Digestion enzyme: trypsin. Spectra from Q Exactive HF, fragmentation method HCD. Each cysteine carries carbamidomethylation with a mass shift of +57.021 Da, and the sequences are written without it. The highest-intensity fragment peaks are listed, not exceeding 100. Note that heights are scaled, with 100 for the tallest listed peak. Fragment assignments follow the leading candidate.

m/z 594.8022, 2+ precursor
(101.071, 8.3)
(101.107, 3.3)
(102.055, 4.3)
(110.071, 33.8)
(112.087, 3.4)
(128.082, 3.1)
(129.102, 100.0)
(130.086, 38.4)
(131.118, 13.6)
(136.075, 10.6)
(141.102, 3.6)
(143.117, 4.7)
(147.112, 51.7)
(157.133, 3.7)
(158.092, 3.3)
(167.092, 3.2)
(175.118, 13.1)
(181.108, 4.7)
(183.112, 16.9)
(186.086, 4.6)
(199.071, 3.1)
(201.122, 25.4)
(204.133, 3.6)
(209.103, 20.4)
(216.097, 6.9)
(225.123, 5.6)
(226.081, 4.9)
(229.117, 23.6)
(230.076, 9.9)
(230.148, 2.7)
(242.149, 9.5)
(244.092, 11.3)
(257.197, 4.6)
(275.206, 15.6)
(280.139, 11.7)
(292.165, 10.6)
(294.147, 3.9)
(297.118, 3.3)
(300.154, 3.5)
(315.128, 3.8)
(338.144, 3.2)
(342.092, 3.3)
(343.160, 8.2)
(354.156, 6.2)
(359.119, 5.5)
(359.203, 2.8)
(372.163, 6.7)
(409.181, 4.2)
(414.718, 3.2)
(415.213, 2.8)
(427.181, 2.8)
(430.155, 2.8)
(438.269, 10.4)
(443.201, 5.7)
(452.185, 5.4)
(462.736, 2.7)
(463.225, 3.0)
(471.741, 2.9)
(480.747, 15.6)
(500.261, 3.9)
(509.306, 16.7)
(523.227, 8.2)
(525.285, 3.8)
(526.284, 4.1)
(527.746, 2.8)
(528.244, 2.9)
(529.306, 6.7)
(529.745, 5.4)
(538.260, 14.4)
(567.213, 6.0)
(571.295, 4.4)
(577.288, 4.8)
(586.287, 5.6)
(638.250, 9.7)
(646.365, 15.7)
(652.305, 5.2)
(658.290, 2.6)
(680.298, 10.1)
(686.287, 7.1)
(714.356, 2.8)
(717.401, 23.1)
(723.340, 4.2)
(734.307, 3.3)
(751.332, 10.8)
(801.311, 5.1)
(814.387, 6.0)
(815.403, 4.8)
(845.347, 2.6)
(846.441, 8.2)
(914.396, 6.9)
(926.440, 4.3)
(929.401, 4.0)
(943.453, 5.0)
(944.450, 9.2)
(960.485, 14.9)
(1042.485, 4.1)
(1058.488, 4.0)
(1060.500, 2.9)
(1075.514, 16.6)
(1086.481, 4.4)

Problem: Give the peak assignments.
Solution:
101.107 → immonium K
110.071 → immonium H
129.102 → y1-H2O
130.086 → y1-NH3
136.075 → immonium Y
147.112 → y1
181.108 → int. AH-CO
201.122 → a2
209.103 → int. AH
216.097 → int. NQ(+0.98)-CO
229.117 → b2
230.076 → int. DN
244.092 → int. NQ(+0.98)
257.197 → y2-H2O
275.206 → y2
280.139 → int. AHA
292.165 → int. YK
315.128 → int. NQ(+0.98)A
338.144 → int. Q(+0.98)AH
343.160 → b3
359.119 → int. DNQ(+0.98)
359.203 → y6^2
372.163 → int. HAY
409.181 → int. Q(+0.98)AHA
415.213 → y7-NH3^2
430.155 → int. DNQ(+0.98)A
438.269 → y3
443.201 → int. AHAY
452.185 → int. NQ(+0.98)AH
480.747 → y8^2
500.261 → int. HAYK
509.306 → y4
529.745 → y9-NH3^2
538.260 → y9^2
586.287 → parent-NH3^2
646.365 → y5
652.305 → a6
680.298 → b6
717.401 → y6
723.340 → a7
734.307 → b7-NH3
751.332 → b7
846.441 → y7
914.396 → b8
943.453 → y8-NH3
960.485 → y8
1042.485 → b9
1058.488 → y9-NH3
1075.514 → y9

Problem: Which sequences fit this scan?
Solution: LDNQ(+0.98)AHAYKK
ID confidence: very strong, 99%
Lower-ranked matches: n/a